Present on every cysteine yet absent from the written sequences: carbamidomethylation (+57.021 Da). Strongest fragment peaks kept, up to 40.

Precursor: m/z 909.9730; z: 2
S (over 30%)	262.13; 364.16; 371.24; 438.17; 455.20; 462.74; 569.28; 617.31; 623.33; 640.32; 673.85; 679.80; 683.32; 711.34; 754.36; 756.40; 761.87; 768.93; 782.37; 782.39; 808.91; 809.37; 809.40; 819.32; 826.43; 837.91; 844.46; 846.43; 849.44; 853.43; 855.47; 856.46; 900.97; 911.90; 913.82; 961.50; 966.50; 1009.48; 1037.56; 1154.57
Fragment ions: y3 at 364.16, y5 at 640.32, y6 at 711.34, y7 at 782.39, y9 at 966.50, b6 at 617.31, b7 at 754.36, b8 at 853.43, b9^2 at 462.74, b10 at 1037.56, precursor-H2O^2 at 900.97
Likeliest peptide: KGVTACHVALAAYLCGK
Match confidence: 0.99
Calculated mass: 1817.9280 Da
Bonds covered: 8 of 16
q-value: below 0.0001
Precursor neutral mass: 1817.931 Da
Order not shown by the fragments: K1-C6, Y13-L14, C15-K17

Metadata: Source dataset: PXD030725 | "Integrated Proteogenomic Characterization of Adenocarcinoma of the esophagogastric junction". The sample was sourced from Homo sapiens. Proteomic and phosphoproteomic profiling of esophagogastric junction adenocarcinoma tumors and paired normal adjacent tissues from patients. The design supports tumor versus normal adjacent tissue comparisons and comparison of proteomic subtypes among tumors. Recorded for this sample: material: esophagogastric junction tissue. Protease: trypsin. For these measurements the instrument was autoflex.